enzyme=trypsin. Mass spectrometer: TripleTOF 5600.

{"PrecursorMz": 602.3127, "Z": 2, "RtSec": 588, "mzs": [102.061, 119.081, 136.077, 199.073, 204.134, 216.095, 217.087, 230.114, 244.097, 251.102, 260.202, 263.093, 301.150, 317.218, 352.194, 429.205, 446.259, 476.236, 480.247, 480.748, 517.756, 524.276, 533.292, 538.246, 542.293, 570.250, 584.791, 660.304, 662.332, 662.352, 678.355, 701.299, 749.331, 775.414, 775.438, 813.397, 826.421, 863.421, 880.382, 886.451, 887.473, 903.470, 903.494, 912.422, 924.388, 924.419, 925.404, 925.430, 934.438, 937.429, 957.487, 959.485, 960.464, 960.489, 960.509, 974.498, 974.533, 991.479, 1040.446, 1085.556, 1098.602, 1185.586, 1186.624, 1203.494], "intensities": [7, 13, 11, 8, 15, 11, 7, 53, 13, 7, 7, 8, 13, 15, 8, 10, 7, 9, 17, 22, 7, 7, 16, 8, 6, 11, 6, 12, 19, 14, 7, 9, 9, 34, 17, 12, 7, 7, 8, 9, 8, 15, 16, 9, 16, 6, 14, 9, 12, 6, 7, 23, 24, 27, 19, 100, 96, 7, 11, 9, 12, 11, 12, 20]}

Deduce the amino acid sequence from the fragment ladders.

Charge 2+ and m/z 602.3127 put the neutral mass of the precursor at 1202.611 Da.

For the y series, read from the C-terminus and start from water plus a proton (19.018):
y2 204.134: +185.116 = possibly G + K
y3 317.218: +113.084 = L/I
y4 446.259: +129.041 = E
y5 533.292: +87.033 = S
y6 662.332: +129.040 = E
y7 775.414: +113.082 = L/I
y8 903.470: +128.056 = Q
y9 974.498: +71.028 = A
Interval from the last y ion to the full peptide (MH+): 229.12 = possibly Q + T

The b-ion series, read from the N-terminus, with a start of 1.007 (one proton):
b2 230.114: +229.107 = possibly Q + T
b3 301.150: +71.036 = A
b4 429.205: +128.055 = Q
b5 542.293: +113.088 = L/I

Putting the steps together: <gap 229.107>AQLESEL<gap 185.116>. This is not a full sequence. Each L may be isoleucine.

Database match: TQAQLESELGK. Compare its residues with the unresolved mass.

TQ accounts for the 229.107 gap (calc. 229.106).
GK accounts for the 185.116 gap (calc. 185.116).
Total: 1202.614 Da calculated, 1202.611 Da from the precursor.

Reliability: near certain
Peak identities:
204.134  y2 +GK
317.218  y3 +L
446.259  y4 +E
533.292  y5 +S
662.332  y6 +E
775.414  y7 +L
903.470  y8 +Q
974.498  y9 +A
230.114  b2 +TQ
301.150  b3 +A
429.205  b4 +Q
542.293  b5 +L
886.451  y8-NH3
957.487  y9-NH3
1085.556  y10-NH3
524.276  b5-H2O